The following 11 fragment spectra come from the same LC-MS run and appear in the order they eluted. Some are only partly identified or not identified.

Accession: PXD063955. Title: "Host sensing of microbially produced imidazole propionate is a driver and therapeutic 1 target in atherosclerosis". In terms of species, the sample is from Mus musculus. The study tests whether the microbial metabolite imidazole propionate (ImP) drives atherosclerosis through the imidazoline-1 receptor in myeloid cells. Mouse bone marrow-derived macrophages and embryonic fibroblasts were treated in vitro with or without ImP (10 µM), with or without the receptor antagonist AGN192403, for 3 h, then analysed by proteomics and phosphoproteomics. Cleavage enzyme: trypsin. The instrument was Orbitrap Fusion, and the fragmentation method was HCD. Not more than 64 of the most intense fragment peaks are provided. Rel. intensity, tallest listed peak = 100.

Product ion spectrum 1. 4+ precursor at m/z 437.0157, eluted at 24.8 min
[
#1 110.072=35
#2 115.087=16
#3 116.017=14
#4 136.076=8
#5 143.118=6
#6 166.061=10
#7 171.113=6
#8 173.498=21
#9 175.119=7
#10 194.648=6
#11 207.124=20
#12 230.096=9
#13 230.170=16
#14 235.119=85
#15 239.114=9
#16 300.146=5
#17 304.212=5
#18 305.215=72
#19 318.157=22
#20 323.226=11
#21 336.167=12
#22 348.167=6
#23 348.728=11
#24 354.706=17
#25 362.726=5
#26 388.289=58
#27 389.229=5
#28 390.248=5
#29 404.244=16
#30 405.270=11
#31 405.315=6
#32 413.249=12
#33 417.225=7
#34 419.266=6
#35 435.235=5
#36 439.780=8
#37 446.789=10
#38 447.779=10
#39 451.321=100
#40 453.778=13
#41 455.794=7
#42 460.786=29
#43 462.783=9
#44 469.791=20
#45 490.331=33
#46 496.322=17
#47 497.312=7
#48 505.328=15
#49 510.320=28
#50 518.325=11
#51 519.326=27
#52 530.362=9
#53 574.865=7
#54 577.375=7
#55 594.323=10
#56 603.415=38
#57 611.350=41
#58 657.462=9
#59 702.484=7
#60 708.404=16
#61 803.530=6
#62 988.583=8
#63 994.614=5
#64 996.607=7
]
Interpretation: IGK[TMTpro]PHTVPC[Carbamidomethyl]K[TMTpro]
Estimated confidence: confident, 99%
Lower-ranked matches: none
Chemical formula: C66[13C]14H135N17[15N]4O19S
Calculated monoisotopic mass: 1744.0315 Da
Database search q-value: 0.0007
Precursor neutral mass: 1744.034 Da
Order taken from the database: I1-G2, P4-H5
Ion assignments: 451.32 = y1, 305.22 = whole tag, 611.35 = y2, 603.42 = b3, 110.07 = immonium H, 460.79 = b6-H2O++, 510.32 = b7-H2O++, 519.33 = b7++, 318.16 = internal PHT-H2O, 469.79 = b6++, 354.71 = y3++, 404.24 = y4++, 708.40 = y3, 336.17 = internal PHT, 594.32 = y2-NH3, 171.11 = b2, 419.27 = b5++, 143.12 = a2, 435.24 = internal PHTV

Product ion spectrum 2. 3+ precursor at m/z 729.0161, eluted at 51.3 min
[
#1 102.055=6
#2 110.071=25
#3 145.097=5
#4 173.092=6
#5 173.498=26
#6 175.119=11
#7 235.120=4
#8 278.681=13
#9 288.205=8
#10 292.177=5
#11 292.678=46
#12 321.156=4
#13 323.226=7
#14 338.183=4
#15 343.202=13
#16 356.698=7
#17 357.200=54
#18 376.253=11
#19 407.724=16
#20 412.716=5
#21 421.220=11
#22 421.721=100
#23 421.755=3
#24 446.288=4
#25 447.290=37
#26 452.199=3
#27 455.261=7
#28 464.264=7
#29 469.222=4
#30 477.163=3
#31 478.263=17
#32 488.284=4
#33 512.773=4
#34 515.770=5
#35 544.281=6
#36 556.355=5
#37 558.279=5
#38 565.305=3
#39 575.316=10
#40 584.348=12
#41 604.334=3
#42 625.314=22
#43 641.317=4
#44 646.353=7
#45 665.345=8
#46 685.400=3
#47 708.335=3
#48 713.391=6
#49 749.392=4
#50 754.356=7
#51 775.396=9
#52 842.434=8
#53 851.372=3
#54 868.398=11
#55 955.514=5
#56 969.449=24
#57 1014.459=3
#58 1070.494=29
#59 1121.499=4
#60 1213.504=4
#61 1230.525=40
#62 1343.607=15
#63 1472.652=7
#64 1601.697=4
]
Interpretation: [TMTpro]-AAHEEIC[Carbamidomethyl]TTNEGVMYR
Estimated confidence: confident, 99%
Lower-ranked matches: none
Chemical formula: C85[13C]7H146N24[15N]2O31S2
Calculated monoisotopic mass: 2184.0264 Da
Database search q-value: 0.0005
Precursor neutral mass: 2184.026 Da
Order taken from the database: G12-V13
Ion assignments: 421.72 = b5++, 357.20 = b4++, 292.68 = b3++, 1230.53 = y10, 447.29 = b2, 1070.49 = y9, 110.07 = immonium H, 969.45 = y8, 625.31 = y5, 478.26 = b6++, 1343.61 = y11, 584.35 = b3, 175.12 = y1, 376.25 = b1, 868.40 = y7, 842.43 = b5, 754.36 = y6, 1472.65 = y12, 102.06 = immonium E, 713.39 = b4, 412.72 = b5-H2O++, 556.36 = a3, 558.28 = b7++, 955.51 = b6, 1213.50 = y10-NH3, 469.22 = y3, 321.16 = y2-NH3, 1601.70 = y13, 338.18 = y2, 851.37 = y7-NH3, 685.40 = a4, 452.20 = y3-NH3

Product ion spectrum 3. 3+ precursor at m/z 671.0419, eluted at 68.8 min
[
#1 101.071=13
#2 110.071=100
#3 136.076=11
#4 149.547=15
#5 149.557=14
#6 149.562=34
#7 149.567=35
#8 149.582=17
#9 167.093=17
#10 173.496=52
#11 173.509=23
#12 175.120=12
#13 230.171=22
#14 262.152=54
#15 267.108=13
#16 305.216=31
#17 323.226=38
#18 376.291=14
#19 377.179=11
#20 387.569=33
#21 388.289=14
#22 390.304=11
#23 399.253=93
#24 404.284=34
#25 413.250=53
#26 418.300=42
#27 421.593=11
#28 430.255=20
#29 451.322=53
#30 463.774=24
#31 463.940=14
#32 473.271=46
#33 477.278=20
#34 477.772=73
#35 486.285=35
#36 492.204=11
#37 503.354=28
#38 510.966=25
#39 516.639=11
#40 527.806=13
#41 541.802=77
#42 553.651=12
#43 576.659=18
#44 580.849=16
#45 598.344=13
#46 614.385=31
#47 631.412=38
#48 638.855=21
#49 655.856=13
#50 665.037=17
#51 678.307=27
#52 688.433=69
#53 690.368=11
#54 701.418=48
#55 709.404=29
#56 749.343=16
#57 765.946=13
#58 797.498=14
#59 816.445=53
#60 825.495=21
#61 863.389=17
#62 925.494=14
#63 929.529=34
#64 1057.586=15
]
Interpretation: [TMTpro]-VVQGHQ[Deamidated]QLDSYK[TMTpro]
Estimated confidence: probable, 95%
Lower-ranked matches: none
Chemical formula: C77[13C]14H145N19[15N]4O27
Calculated monoisotopic mass: 2010.1031 Da
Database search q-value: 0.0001
Precursor neutral mass: 2010.104 Da
Order taken from the database: none
Ion assignments: 110.07 = immonium H, 541.80 = b7++, 477.77 = b6++, 688.43 = b4, 816.45 = y4, 451.32 = y1, 413.25 = b5++, 701.42 = y3, 631.41 = b3, 404.28 = b1, 929.53 = y5, 614.39 = y2, 305.22 = whole tag, 503.35 = b2, 825.50 = b5, 665.04 = p-H2O+++, 1057.59 = y6, 376.29 = a1, 797.50 = a5, 598.34 = b8++, 101.07 = immonium Q, 267.11 = internal HQ[Deamidated], 655.86 = b9++, 690.37 = b10-H2O++, 136.08 = immonium Y

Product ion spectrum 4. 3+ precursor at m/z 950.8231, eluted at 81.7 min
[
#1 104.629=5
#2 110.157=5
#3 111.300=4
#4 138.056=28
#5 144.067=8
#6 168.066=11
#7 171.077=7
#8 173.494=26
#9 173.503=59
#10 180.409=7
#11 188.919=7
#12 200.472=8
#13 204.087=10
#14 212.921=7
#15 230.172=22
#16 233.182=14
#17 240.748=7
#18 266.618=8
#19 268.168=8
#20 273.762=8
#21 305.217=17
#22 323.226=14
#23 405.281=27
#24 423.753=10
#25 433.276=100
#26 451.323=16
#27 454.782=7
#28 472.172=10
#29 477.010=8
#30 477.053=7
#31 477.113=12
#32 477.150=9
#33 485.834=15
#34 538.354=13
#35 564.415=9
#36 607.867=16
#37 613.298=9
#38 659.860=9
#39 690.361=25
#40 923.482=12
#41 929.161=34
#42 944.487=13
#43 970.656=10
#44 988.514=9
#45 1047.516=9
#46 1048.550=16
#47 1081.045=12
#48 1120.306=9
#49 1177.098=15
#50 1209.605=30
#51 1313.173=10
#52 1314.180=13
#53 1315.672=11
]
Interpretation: [TMTpro]-QPC[Carbamidomethyl]PSDGDM[Oxidation]VIDEDK[TMTpro]SK[TMTpro] as its M+1 isotope
Estimated confidence: probable, 85%
Lower-ranked matches: none
Chemical formula: C101[13C]21H200N24[15N]6O42S2
Calculated monoisotopic mass: 2848.4404 Da
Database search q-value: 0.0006
Precursor neutral mass: 2849.447 Da (M+1 peak)
Order taken from the database: P2-C3, P4-S5, D6-D12, E13-D14
Ion assignments: 433.28 = b1, 929.16 = p-CH4SO+++, 405.28 = a1, 690.36 = b3, 305.22 = whole tag, 451.32 = y1, 607.87 = y5++, 485.83 = y3++, 538.35 = y2, 944.49 = p-H2O+++, 970.66 = y3, 472.17 = internal PSDGD, 988.51 = y12++

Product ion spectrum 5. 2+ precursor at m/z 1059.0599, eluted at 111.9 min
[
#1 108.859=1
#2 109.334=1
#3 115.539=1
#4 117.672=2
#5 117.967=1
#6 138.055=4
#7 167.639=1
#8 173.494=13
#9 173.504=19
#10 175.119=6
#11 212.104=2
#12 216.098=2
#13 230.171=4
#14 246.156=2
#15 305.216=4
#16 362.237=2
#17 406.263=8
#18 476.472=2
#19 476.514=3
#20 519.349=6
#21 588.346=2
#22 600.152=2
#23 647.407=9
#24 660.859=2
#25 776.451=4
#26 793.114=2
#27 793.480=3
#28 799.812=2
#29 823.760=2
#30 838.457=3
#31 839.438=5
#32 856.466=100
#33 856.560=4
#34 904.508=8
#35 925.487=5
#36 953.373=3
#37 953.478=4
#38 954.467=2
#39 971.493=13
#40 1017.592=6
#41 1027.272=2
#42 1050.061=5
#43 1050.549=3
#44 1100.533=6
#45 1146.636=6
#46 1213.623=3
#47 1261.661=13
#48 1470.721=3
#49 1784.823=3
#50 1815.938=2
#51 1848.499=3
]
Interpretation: [TMTpro]-TLQEQLEN[Deamidated]GPNTQLAR
Estimated confidence: confident, 98%
Lower-ranked matches: none
Chemical formula: C83[13C]7H150N24[15N]2O32
Calculated monoisotopic mass: 2116.1085 Da
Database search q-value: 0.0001
Precursor neutral mass: 2116.105 Da
Order taken from the database: G9-N11, T12-L14
Ion assignments: 856.47 = y8, 1261.66 = b8, 971.49 = y9, 647.41 = b3, 904.51 = b5, 406.26 = b1, 1017.59 = b6, 1100.53 = y10, 1146.64 = b7, 175.12 = y1, 519.35 = b2, 839.44 = y8-NH3, 1050.06 = p-H2O++, 953.48 = y9-H2O, 305.22 = whole tag, 776.45 = b4, 1470.72 = y13, 1213.62 = y11, 1050.55 = p-NH3++, 838.46 = y8-H2O, 216.10 = internal NT, 588.35 = y5, 246.16 = y2, 954.47 = y9-NH3, 212.10 = internal PN

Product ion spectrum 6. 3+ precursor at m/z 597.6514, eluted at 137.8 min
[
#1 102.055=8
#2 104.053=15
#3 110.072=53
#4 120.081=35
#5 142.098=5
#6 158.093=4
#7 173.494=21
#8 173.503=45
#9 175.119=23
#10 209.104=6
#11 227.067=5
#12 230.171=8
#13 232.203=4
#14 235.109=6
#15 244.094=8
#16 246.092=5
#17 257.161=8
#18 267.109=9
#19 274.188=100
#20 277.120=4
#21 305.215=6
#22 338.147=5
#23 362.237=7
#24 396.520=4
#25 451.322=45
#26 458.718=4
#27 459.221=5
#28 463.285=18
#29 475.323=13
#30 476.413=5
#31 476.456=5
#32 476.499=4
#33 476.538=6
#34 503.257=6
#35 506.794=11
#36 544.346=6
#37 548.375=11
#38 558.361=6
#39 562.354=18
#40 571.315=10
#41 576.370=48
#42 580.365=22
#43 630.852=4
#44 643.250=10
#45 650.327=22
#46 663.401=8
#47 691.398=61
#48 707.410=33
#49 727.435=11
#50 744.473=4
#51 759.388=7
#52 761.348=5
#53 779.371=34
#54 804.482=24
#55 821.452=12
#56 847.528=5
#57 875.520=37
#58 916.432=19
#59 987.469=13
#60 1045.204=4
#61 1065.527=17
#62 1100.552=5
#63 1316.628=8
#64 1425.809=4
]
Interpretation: [TMTpro]-AVSEIMEM[Oxidation]Q[Deamidated]K[TMTpro]
Estimated confidence: possible, 60%
Lower-ranked matches: [TMTpro]-AVSEIM[Oxidation]EMQ[Deamidated]K[TMTpro] - unlikely, 25%
Localization is not certain.
Precursor neutral mass: 1789.932 Da
Ion assignments (first sequence): 691.40 = b4, 451.32 = y1, 804.48 = b5, 580.37 = y2, 562.35 = b3, 104.05 = immonium M, 475.32 = b2, 102.06 = immonium E, 663.40 = a4, 305.22 = whole tag, 544.35 = b3-H2O

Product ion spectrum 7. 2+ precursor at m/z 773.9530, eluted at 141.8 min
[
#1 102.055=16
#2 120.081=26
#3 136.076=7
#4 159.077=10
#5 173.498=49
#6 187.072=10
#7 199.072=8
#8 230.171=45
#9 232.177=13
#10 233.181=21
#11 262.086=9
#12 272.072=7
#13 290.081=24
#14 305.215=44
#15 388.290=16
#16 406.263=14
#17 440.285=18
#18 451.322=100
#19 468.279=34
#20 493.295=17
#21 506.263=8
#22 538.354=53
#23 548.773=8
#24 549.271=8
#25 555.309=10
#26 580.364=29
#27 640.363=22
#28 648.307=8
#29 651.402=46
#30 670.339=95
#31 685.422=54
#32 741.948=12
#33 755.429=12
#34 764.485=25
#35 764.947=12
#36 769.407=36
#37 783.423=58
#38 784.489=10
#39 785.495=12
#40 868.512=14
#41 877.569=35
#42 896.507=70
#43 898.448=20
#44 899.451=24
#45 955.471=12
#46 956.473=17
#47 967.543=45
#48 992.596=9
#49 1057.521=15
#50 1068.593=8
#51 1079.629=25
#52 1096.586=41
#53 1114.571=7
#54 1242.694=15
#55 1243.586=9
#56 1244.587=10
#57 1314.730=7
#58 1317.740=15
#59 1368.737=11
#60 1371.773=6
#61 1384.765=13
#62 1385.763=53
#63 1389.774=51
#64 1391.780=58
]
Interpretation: [TMTpro]-VTDYIAEK[TMTpro]
Estimated confidence: unlikely, 15%
Lower-ranked matches: AEQLVEILEAK[TMTpro] - unlikely, 15%
Different peptides fit this precursor.
Precursor neutral mass: 1545.891 Da
Ion assignments (first sequence): 451.32 = y1, 896.51 = b5, 783.42 = b4, 651.40 = y3, 967.54 = b6, 305.22 = whole tag, 1096.59 = b7, 580.36 = y2, 764.49 = y4, 102.06 = immonium E, 868.51 = a5, 764.95 = p-H2O++, 755.43 = a4, 1068.59 = a7, 136.08 = immonium Y

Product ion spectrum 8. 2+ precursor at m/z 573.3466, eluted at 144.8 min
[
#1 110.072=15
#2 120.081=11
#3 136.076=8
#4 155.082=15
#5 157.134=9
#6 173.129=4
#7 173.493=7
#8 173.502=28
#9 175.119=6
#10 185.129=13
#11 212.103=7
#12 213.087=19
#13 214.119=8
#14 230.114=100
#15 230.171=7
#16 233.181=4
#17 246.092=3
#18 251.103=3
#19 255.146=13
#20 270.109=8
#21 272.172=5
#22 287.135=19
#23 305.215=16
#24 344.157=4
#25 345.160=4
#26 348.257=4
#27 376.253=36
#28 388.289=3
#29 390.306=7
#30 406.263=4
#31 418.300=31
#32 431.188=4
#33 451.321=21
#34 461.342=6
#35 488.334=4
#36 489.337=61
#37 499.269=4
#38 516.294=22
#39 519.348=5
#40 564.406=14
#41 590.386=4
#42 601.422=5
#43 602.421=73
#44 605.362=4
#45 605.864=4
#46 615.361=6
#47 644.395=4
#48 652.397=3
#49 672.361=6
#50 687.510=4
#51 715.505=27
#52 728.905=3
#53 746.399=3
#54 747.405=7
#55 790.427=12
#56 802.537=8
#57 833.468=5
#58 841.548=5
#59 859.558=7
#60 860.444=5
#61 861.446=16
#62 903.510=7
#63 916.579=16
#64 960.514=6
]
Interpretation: [TMTpro]-LLALSGGPGG
Estimated confidence: likely, 70%
Lower-ranked matches: [TMTpro]-LLALSGPGGG - unlikely, 5%
The peaks leave doubt about the order of one residue pair.
Precursor neutral mass: 1144.679 Da
Ion assignments (first sequence): 230.11 = y3, 602.42 = b3, 418.30 = b1, 715.51 = b4, 287.14 = y4, 916.58 = b7, 305.22 = whole tag, 802.54 = b5, 859.56 = b6, 390.31 = a1, 212.10 = y3-H2O, 841.55 = b6-H2O, 687.51 = a4, 431.19 = y6, 344.16 = y5

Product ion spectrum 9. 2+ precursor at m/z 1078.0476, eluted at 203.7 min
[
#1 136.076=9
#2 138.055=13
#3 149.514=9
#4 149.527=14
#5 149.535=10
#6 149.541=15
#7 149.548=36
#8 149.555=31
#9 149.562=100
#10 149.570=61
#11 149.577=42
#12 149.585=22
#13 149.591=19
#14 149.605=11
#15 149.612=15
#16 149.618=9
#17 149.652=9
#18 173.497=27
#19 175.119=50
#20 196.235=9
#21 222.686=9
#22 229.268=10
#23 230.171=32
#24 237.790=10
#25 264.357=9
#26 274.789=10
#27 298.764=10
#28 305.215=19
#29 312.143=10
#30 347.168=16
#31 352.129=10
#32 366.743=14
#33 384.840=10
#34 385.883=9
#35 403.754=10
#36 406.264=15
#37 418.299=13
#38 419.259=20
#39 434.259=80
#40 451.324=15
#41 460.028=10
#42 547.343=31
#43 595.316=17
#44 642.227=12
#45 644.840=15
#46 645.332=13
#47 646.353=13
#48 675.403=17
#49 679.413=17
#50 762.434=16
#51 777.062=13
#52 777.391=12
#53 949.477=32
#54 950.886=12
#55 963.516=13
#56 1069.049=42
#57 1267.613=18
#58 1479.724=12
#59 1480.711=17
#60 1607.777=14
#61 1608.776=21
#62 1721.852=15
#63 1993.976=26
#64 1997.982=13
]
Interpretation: [TMTpro]-EIQSSNLETAMSVIGDR as its M+1 isotope
Estimated confidence: unlikely, 30%
Lower-ranked matches: [TMTpro]-EIQSSN[Deamidated]LETAMSVIGDR - unlikely, 15%
The extra dalton could be deamidation or an isotope peak.
Precursor neutral mass: 2154.081 Da (M+1 peak)
Ion assignments (first sequence): 434.26 = b1, 175.12 = y1, 1069.05 = p-NH3++, 949.48 = y9, 547.34 = b2, 1608.78 = y15 isotope, 305.22 = whole tag, 675.40 = b3, 347.17 = y3, 762.43 = b4, 406.26 = a1, 1607.78 = y15, 963.52 = b6, 646.35 = y6, 1479.72 = y14, 777.39 = y7

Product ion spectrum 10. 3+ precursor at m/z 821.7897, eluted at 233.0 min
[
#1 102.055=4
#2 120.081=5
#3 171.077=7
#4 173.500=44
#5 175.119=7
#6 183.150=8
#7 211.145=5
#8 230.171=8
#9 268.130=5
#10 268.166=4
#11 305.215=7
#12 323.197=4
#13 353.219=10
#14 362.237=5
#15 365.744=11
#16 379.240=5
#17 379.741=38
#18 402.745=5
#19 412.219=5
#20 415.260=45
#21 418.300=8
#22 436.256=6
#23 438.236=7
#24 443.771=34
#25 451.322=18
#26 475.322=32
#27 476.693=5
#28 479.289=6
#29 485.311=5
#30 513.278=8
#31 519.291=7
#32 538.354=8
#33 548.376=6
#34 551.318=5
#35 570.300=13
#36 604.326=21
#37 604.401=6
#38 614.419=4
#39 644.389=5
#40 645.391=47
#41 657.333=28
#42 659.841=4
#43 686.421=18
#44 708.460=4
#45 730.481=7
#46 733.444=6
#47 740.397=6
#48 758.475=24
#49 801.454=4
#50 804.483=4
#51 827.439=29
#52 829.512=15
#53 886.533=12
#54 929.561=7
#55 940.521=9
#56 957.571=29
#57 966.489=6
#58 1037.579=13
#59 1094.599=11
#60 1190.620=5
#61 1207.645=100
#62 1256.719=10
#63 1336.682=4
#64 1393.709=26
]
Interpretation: [TMTpro]-GLP[Oxidation]GIAGALGEP[Oxidation]GPLGISGPP[Oxidation]GAR
Estimated confidence: likely, 70%
Lower-ranked matches: none
Precursor neutral mass: 2462.347 Da
Ion assignments: 1207.65 = y13, 645.39 = b4, 475.32 = b2, 827.44 = y9, 957.57 = b8, 657.33 = y7, 1393.71 = y15, 758.48 = b5, 604.33 = y13++, 829.51 = b6, 1037.58 = y11, 570.30 = y6, 886.53 = b7, 1094.60 = y12, 1256.72 = b11, 940.52 = y10, 513.28 = y5, 183.15 = internal PL-CO, 305.22 = whole tag, 175.12 = y1, 438.24 = internal P[Oxidation]GPLG, 519.29 = y11++, 171.08 = internal P[Oxidation]G, 730.48 = a5, 268.13 = internal P[Oxidation]GP, 211.15 = internal PL, 362.24 = b1, 412.22 = internal P[Oxidation]GIAG, 551.32 = internal P[Oxidation]GPLGI, 1190.62 = y13-NH3, 1336.68 = y14, 102.06 = immonium E, 659.84 = y14-H2O++, 268.17 = internal GPL

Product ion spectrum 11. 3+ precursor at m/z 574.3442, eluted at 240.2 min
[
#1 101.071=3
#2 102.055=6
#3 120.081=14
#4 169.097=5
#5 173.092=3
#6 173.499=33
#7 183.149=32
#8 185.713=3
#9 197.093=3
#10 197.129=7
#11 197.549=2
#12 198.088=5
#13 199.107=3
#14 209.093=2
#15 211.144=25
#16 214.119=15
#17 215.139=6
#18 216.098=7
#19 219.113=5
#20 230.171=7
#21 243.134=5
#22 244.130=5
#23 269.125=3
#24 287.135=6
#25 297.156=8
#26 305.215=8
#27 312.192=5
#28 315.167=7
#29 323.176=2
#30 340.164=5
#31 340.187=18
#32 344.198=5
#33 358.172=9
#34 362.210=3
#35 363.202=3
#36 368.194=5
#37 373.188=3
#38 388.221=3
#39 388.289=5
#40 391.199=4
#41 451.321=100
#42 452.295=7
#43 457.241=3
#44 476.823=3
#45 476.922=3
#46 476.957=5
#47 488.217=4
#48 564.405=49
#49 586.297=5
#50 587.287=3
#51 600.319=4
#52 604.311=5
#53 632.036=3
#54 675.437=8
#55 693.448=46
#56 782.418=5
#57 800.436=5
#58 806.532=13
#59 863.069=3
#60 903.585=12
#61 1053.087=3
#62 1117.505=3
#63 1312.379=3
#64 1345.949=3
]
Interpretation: VNTAAFLTPLELK[TMTpro]
Estimated confidence: confident, 99%
Lower-ranked matches: none
Chemical formula: C74[13C]7H134N16[15N]2O22
Calculated monoisotopic mass: 1720.0096 Da
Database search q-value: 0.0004
Precursor neutral mass: 1720.011 Da
Order taken from the database: V1-N2, L7-T8
Ion assignments: 451.32 = y1, 564.41 = y2, 693.45 = y3, 183.15 = internal PL-CO, 211.14 = internal PL, 340.19 = internal PLE, 214.12 = b2, 120.08 = immonium F, 806.53 = y4, 903.59 = y5, 358.17 = internal NTAA, 675.44 = y3-H2O, 305.22 = whole tag, 297.16 = b3-H2O, 197.13 = internal LT-H2O, 216.10 = internal NT, 315.17 = b3, 452.30 = y5++, 215.14 = internal LT, 102.06 = immonium E, 287.14 = internal NTA, 344.20 = internal FLT-H2O, 244.13 = internal TAA, 198.09 = internal NT-H2O, 800.44 = b8-H2O, 368.19 = b4-H2O, 312.19 = internal LTP, 219.11 = internal AF, 604.31 = b6, 586.30 = b6-H2O, 243.13 = internal LE, 391.20 = internal TAAF, 457.24 = b5, 199.11 = internal TP, 587.29 = b6-NH3, 269.13 = internal NTA-H2O, 197.09 = b2-NH3, 173.09 = internal TA, 362.21 = internal FLT